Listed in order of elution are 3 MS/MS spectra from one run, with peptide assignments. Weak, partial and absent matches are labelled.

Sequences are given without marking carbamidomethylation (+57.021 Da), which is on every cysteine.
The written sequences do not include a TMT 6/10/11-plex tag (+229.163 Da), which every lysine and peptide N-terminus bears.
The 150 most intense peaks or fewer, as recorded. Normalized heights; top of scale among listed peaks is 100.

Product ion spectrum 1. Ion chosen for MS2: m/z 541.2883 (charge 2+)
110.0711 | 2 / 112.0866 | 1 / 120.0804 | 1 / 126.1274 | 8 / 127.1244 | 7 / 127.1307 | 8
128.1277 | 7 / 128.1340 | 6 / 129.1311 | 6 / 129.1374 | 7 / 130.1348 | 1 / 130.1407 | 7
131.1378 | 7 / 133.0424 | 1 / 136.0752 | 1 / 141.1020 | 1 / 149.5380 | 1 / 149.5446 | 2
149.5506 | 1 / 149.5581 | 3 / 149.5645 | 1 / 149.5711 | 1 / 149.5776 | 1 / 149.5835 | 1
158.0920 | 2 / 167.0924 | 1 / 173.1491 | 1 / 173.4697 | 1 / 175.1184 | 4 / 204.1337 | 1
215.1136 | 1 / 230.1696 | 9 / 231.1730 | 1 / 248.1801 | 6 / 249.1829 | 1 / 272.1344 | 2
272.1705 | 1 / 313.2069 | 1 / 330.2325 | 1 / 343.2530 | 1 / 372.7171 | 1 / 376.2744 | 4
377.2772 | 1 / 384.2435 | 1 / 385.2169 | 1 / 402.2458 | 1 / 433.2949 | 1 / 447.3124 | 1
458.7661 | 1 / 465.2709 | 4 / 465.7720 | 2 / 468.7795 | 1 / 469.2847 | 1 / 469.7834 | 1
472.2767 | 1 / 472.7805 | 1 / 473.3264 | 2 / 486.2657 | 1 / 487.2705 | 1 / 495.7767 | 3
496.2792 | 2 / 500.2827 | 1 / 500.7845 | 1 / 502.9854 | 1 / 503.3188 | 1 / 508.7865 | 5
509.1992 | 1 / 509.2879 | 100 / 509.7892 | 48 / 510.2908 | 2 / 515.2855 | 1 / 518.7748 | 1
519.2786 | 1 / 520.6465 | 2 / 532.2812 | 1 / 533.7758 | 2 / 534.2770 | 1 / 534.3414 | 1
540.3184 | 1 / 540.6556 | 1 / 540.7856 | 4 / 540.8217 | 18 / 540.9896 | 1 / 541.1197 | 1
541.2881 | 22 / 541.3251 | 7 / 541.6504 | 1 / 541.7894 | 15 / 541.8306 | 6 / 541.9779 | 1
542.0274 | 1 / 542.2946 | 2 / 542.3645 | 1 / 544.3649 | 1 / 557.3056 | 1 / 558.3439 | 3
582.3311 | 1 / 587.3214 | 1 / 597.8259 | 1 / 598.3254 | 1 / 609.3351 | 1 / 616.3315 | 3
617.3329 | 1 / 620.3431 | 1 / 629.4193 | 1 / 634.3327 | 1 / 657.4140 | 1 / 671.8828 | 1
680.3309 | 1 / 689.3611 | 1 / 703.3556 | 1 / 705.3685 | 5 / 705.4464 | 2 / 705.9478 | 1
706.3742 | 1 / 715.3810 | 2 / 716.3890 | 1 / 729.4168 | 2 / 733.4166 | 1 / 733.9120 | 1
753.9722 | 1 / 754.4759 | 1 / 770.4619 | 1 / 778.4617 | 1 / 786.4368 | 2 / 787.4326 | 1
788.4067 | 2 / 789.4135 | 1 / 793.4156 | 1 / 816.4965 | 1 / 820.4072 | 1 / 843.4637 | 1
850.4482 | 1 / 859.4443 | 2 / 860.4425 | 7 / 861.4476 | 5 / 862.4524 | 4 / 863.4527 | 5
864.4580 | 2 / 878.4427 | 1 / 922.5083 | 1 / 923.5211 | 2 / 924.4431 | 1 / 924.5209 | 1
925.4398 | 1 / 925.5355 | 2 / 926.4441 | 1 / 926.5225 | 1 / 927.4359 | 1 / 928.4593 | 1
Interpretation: M(ox)AMTLGGR (prob. 80%); MAM(ox)TLGGR (prob. 5%)
The site of the modification is ambiguous.
Species: Chaetomium thermophilum
Assignments (top candidate): 175.1184 y1; 402.2458 y4; 634.3327 y6; 705.3685 y7; 680.3309 b4; 793.4156 b5; 850.4482 b6; 158.0920 y1-NH3; 215.1136 y2-NH3; 272.1344 y3-NH3; 385.2169 y4-NH3; 486.2657 y5-NH3; 616.3315 y6-H2O; 384.2435 b2-CH4SO; 515.2855 b3-CH4SO; 729.4168 b5-CH4SO; 786.4368 b6-CH4SO; 843.4637 b7-CH4SO; 509.2879 p-CH4SO++; 532.2812 p-H2O++; 541.2881 p++; 112.0866 R-NH3 immonium; 230.1696 whole tag; 126.1274 reporter ion; 127.1244 reporter ion; 127.1307 reporter ion; 128.1277 reporter ion; 128.1340 reporter ion; 129.1311 reporter ion; 129.1374 reporter ion; 130.1348 reporter ion; 130.1407 reporter ion; 131.1378 reporter ion; 231.1730 whole tag 13C; 509.7892 p-CH4SO++ 13C; 510.2908 p-CH4SO++ 13C2; 541.7894 p++ 13C; 617.3329 y6-H2O 13C; 706.3742 y7 13C

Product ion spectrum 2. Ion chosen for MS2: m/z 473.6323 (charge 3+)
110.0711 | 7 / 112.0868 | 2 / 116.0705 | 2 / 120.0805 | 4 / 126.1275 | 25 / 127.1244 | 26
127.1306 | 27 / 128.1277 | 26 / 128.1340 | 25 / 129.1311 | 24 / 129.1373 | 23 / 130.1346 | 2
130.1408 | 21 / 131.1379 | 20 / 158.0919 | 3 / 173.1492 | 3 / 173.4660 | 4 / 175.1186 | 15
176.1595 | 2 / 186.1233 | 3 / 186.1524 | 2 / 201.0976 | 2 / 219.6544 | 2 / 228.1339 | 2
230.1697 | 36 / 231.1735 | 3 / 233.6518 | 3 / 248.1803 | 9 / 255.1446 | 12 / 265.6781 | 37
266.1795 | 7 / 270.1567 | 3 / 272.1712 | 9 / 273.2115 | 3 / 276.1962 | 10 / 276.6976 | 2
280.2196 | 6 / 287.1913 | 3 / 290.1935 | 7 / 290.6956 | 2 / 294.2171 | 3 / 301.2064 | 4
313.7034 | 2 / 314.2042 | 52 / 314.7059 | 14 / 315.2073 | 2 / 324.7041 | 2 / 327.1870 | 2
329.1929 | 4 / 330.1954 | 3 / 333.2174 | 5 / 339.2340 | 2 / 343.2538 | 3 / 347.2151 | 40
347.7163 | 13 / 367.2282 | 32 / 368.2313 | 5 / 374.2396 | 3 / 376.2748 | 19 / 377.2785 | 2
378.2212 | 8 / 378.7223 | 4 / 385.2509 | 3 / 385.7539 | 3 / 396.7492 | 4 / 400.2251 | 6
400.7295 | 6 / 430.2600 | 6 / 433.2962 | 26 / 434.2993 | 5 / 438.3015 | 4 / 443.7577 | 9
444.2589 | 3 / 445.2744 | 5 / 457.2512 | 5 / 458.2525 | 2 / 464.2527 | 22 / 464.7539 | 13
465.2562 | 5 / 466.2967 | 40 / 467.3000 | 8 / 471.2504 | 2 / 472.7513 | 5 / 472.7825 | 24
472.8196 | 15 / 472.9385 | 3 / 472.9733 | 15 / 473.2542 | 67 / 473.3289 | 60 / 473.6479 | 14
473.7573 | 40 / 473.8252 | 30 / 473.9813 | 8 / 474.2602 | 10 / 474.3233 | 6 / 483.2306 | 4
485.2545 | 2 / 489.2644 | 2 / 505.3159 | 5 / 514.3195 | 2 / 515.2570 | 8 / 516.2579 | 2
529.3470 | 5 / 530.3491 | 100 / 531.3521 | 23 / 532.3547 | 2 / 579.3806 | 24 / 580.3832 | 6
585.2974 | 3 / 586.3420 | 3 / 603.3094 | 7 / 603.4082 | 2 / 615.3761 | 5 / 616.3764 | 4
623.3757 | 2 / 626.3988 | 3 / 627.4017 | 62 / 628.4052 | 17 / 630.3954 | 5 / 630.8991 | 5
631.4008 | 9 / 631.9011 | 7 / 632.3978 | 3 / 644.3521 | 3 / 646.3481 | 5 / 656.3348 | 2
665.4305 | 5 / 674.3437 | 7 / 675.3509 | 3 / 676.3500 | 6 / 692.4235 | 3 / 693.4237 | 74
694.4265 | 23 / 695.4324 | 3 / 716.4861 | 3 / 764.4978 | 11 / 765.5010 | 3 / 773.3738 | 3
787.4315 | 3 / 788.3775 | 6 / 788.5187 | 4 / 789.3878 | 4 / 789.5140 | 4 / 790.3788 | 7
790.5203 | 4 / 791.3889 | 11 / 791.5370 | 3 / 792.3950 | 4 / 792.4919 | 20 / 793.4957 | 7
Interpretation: HVINVPPGK (prob. 99%)
Share of listed intensity explained: 58%; Bonds covered: 8 of 8; Species: Chaetomium thermophilum; Order taken from the database: none
Assignments: 376.2748 y1; 433.2962 y2; 530.3491 y3; 265.6781 y3++; 627.4017 y4; 314.2042 y4++; 367.2282 b1; 466.2967 b2; 233.6518 b2++; 579.3806 b3; 290.1935 b3++; 693.4237 b4; 347.2151 b4++; 792.4919 b5; 396.7492 b5++; 445.2744 b6++; 339.2340 a1; 438.3015 a2; 665.4305 a4; 764.4978 a5; 228.1339 internal IN; 110.0711 H immonium; 230.1697 whole tag; 126.1275 reporter ion; 127.1244 reporter ion; 127.1306 reporter ion; 128.1277 reporter ion; 128.1340 reporter ion; 129.1311 reporter ion; 129.1373 reporter ion; 130.1346 reporter ion; 130.1408 reporter ion; 131.1379 reporter ion; 231.1735 whole tag 13C; 266.1795 y3++ 13C; 290.6956 b3++ 13C; 314.7059 y4++ 13C; 315.2073 y4++ 13C2; 347.7163 b4++ 13C; 368.2313 b1 13C; 377.2785 y1 13C; 434.2993 y2 13C; 467.3000 b2 13C; 531.3521 y3 13C; 532.3547 y3 13C2; 580.3832 b3 13C; 628.4052 y4 13C; 694.4265 b4 13C; 695.4324 b4 13C2; 765.5010 a5 13C; 793.4957 b5 13C

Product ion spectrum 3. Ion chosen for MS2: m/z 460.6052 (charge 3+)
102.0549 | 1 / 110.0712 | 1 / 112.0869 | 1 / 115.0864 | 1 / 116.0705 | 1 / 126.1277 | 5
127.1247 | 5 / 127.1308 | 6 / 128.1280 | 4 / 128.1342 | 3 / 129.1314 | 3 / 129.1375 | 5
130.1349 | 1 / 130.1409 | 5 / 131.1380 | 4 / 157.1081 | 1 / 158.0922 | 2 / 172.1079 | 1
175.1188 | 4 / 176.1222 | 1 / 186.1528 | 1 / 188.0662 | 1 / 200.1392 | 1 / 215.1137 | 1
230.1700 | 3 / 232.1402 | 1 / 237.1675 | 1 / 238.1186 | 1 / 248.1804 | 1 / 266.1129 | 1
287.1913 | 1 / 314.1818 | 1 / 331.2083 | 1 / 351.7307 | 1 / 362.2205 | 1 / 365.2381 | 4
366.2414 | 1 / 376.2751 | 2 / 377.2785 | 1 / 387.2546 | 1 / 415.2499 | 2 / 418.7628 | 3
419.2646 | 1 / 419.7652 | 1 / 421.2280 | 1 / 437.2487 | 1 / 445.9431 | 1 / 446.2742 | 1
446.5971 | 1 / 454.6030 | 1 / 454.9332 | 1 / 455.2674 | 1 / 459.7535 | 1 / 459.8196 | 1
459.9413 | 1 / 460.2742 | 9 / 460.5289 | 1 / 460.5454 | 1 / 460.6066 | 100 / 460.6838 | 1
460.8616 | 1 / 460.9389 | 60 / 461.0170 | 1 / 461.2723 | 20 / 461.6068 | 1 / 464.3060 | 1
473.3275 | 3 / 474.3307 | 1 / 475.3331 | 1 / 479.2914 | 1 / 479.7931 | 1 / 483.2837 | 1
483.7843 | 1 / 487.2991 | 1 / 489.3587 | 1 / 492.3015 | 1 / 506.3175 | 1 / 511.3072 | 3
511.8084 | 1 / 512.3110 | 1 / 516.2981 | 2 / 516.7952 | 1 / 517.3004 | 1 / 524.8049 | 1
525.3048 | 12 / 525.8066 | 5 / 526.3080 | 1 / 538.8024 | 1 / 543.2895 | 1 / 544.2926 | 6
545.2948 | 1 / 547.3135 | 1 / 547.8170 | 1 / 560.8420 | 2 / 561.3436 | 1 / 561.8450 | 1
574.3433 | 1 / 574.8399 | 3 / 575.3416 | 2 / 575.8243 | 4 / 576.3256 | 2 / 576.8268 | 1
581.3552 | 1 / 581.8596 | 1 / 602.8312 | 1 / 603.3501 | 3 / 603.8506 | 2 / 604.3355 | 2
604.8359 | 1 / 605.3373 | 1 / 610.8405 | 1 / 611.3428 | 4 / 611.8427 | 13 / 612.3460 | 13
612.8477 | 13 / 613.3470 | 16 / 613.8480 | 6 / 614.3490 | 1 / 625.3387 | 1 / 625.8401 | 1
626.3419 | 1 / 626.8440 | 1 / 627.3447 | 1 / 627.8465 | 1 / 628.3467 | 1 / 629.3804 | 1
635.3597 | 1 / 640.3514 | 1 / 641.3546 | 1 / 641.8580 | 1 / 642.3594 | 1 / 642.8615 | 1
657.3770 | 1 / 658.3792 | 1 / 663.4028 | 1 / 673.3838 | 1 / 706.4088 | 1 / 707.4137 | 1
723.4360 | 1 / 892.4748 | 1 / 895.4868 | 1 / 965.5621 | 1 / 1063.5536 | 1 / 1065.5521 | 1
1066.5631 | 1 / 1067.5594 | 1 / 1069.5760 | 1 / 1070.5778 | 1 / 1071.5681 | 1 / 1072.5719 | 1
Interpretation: GQEM(ox)VTLK (prob. 40%); something unlisted (prob. 60%)
Assignments: 376.2751 y1; 489.3587 y2; 418.7628 y5++; 965.5621 y6; 483.2837 y6++; 547.3135 y7++; 287.1913 b1; 415.2499 b2; 544.2926 b3; 538.8024 y7-NH3++; 387.2546 a2; 516.2981 a3; 454.6030 p-H2O+++; 454.9332 p-NH3+++; 460.6066 p+++; 102.0549 E immonium; 230.1700 whole tag; 126.1277 reporter ion; 127.1247 reporter ion; 127.1308 reporter ion; 128.1280 reporter ion; 128.1342 reporter ion; 129.1314 reporter ion; 129.1375 reporter ion; 130.1349 reporter ion; 130.1409 reporter ion; 131.1380 reporter ion; 377.2785 y1 13C; 419.2646 y5++ 13C; 419.7652 y5++ 13C2; 455.2674 p-NH3+++ 13C; 460.9389 p+++ 13C; 461.2723 p+++ 13C2; 461.6068 p+++ 13C3; 483.7843 y6++ 13C; 517.3004 a3 13C; 545.2948 b3 13C; 547.8170 y7++ 13C

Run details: Sample species: Thermochaetoides thermophila. Experimental condition: strain: CGMCC 3.17990; material: mycelium; medium: CCM medium; time: 3 days growth; temperature: 30, 50 and 55 °C mixed in one TMT set; fraction: 2. Proteins were subjected to digestion with trypsin. Data were collected with HCD fragmentation on Q Exactive Plus.